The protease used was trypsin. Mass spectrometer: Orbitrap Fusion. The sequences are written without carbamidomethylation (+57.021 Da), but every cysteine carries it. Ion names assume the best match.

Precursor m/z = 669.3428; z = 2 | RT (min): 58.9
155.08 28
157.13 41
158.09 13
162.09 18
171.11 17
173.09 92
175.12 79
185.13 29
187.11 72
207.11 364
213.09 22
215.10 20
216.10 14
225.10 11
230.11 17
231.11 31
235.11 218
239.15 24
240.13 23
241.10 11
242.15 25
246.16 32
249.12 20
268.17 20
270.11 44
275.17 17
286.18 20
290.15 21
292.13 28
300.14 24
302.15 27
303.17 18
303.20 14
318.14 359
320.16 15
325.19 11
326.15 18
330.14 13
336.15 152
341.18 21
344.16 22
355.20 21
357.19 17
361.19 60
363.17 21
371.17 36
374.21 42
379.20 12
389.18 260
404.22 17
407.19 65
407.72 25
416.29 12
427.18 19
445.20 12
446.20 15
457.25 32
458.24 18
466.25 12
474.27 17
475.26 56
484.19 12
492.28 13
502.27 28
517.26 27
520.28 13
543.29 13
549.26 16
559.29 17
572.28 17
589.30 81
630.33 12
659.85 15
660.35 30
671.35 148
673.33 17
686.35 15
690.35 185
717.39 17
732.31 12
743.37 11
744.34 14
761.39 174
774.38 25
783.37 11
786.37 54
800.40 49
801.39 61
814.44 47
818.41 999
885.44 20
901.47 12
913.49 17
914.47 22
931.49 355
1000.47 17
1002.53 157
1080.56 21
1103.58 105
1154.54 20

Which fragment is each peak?
175.12: y1 +R, 246.16: y2 +A, 374.21: y3 +Q, 475.26: y4 +T, 589.30: y5 +N, 690.35: y6 +T, 761.39: y7 +A, 818.41: y8 +G, 931.49: y9 +L, 466.25: y9²⁺, 1002.53: y10 +A, 1103.58: y11 +T, 235.11: b2 +SF, 336.15: b3 +T, 407.19: b4 +A, 520.28: b5 +L, 158.09: y1-NH3, 357.19: y3-NH3, 457.25: y4-H2O, 458.24: y4-NH3, 572.28: y5-NH3, 800.40: y8-H2O, 801.39: y8-NH3, 913.49: y9-H2O, 914.47: y9-NH3, 543.29: y11-H2O²⁺, 318.14: b3-H2O, 389.18: b4-H2O, 502.27: b5-H2O, 559.29: b6-H2O, 630.33: b7-H2O, 207.11: a2, 379.20: a4, 492.28: a5, 155.08: int(TA-H2O), 171.11: int(LG), 173.09: int(TA), 216.10: int(TN), 230.11: int(TQ), 231.11: int(FT-H2O), 249.12: int(FT), 268.17: int(TAL-H2O), 286.18: int(TAL), 302.15: int(FTA-H2O), 320.16: int(FTA), 326.15: int(NTQ-H2O), 344.16: int(NTQ), 445.20: int(TNTQ)

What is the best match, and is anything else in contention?
SFTALGATNTQAR
Match probability: 99%
Likely co-fragmented peptide: ALGPDVDPAEAQR (2+), giving 185.13: b2, 242.15: b3, 671.35: y6, 786.37: y7, 885.44: y8, 1000.47: y9, 1154.54: y11